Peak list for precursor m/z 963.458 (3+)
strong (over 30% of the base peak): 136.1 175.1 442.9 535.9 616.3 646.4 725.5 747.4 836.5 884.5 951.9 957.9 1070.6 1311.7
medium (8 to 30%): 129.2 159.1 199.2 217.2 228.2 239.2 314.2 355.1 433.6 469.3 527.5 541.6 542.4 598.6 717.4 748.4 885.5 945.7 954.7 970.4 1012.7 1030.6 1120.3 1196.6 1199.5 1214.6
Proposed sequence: QKDYDHAELILEAYEWHTSQAGGAR (90%)
Formula: C127H186N36O42
Calculated monoisotopic mass: 2887.3525 Da
Matched intensity: 58%
Backbone bonds with an ion: 10 of 24
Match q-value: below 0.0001
Observed mass: 2887.352 Da
Order not fixed by the main ion series: Q1-K2, D3-D5, H6-E8, L9-E12, A13-Y14, S19-A24
Annotated peaks:
175.1	y1+
646.4	y7+
747.4	y8+
884.5	y9+
442.9	y9++
1070.6	y10+
535.9	y10++
1199.5	y11+
717.4	y13++
951.9	y17++
1120.3	y20++
129.2	b2++
228.2	y2-H2O+
239.2	b2-H2O+
355.1	b3-NH3+
970.4	b8-NH3+
1196.6	b10-NH3+
836.5	b14-H2O++
136.1	Y immonium
159.1	W immonium
748.4	y8+ iso1
885.5	y9+ iso1

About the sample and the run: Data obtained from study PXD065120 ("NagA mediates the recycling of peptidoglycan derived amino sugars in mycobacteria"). Derived from Mycolicibacterium smegmatis. Digestion of the proteins employed trypsin. Source instrument: Orbitrap Fusion. Expect fragment mass errors of up to 0.5 m/z.